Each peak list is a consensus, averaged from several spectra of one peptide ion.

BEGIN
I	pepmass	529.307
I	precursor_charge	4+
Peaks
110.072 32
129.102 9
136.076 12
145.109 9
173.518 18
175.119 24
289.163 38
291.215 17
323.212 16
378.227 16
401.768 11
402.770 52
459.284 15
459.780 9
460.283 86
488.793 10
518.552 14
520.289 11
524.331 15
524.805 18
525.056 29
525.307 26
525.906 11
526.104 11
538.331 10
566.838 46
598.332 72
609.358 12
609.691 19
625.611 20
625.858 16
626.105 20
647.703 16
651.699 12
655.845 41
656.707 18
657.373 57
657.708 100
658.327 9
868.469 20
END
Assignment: [iTRAQ4plex]-K[iTRAQ4plex]K[iTRAQ4plex]DDGVGPPIRTENR
Posterior probability: 0.99
Theoretical neutral mass: 2113.1969 Da
Labelled peaks:
- y(1), 175.119
- y(2), 289.163
- y(9)++, 520.289
- y(11)++, 598.332
- y(12)++, 655.845
- b(3)++, 402.770
- b(4)++, 460.283
- b(5)++, 488.793
- b(6)++, 538.331
- b(7)++, 566.838
- b(7)+++, 378.227
- b(13)+++, 609.358
- y(5)-NH3, 658.327
- y(7)-NH3, 868.469
- precursor-H2O++++, 524.805
- precursor-NH3++++, 525.056
- tag ion, 145.109
- precursor-NH3++++ isotope, 525.307
- b(13)+++ isotope, 609.691

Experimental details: The sample comes from Plasmodium falciparum. Peptides were fragmented with HCD.